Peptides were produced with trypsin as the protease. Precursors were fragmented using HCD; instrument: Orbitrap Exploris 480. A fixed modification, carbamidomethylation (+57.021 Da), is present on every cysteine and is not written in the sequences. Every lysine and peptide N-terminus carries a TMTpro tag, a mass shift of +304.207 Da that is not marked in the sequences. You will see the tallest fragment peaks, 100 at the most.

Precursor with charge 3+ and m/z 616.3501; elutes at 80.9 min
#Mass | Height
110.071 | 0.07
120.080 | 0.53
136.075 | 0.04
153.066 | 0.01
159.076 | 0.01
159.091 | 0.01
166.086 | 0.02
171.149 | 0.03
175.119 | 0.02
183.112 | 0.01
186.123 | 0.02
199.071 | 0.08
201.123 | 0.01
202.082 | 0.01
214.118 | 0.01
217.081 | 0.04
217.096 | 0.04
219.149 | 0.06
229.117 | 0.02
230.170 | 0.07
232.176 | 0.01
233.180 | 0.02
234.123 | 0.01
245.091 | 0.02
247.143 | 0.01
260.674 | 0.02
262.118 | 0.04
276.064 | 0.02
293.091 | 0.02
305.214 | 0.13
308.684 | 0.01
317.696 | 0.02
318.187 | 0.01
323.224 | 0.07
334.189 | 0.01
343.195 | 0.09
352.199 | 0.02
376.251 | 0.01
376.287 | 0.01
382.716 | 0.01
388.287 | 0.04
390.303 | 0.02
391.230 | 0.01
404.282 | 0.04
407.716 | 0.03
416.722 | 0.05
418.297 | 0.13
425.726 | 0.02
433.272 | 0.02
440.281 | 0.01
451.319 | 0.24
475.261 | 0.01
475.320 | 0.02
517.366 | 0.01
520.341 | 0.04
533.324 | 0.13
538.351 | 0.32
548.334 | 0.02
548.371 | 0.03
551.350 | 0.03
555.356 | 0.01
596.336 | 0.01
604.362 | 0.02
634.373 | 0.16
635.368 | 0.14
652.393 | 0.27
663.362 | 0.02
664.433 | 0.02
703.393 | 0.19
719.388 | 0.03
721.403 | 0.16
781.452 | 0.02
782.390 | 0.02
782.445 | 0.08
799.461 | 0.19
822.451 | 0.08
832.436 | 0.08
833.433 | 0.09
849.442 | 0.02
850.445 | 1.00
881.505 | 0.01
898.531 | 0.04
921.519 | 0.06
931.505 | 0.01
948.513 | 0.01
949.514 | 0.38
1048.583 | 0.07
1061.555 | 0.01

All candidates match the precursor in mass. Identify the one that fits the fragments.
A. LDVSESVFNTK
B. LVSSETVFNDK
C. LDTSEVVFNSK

LDTSEVVFNSK, choice C. The matched b and y ions number 3 for A, 4 for B and 12 for C.

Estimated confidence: 0.99
Peak identities:
F immonium: 120.080
int(DT-H2O): 199.071
int(EV-CO): 201.123
int(NS): 202.082
int(DT): 217.081
int(VF-CO): 219.149
int(EV): 229.117
int(FN-CO): 234.123
int(VF): 247.143
y2-H2O^2+: 260.674
int(FN): 262.118
cleaved tag: 305.214
y3-H2O^2+: 317.696
y3-NH3^2+: 318.187
a1: 390.303
y4-H2O^2+: 391.230
b1: 418.297
y1: 451.319
y2-H2O: 520.341
b2: 533.324
y2: 538.351
b3: 634.373
y3-NH3: 635.368
y3: 652.393
b4-H2O: 703.393
b4: 721.403
y4-H2O: 781.452
y4: 799.461
a5: 822.451
b5-H2O: 832.436
b5: 850.445
y5-NH3: 881.505
y5: 898.531
a6: 921.519
b6-H2O: 931.505
b6: 949.514
b7: 1048.583